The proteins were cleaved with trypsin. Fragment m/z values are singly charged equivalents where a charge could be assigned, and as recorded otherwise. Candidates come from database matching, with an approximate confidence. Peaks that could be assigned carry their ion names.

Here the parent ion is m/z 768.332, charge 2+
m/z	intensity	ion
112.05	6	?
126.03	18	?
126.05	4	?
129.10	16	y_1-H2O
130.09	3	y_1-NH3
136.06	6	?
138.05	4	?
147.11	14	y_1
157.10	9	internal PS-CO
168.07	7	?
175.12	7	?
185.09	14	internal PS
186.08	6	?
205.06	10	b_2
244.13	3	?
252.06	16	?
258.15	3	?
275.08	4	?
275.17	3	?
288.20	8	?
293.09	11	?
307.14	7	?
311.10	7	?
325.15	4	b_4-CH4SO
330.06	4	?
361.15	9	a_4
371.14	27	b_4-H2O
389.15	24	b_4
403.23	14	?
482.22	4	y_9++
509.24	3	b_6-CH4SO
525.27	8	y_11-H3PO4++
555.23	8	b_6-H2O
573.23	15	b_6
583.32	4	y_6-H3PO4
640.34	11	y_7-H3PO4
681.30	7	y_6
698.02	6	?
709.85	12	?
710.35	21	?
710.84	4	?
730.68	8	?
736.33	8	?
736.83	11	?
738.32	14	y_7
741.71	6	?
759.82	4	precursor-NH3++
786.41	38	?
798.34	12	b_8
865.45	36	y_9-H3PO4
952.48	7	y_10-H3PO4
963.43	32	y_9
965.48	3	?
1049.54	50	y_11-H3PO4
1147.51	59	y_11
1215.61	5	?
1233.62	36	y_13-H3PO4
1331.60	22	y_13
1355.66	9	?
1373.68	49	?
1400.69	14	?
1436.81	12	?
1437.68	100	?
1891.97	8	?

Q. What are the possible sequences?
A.
* M(ox)GPSPSPQGPGS(ph)NVK - secure

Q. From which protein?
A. Uncharacterized protein (A0A913WW47), residues 176 to 190.

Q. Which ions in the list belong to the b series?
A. b2, b4, b6 and b8.

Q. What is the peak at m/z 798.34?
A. m/z 798.34 is due to b_8, that is, the first 8 residues (MGPSPSPQ), charge 1+.

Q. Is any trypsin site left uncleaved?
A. None.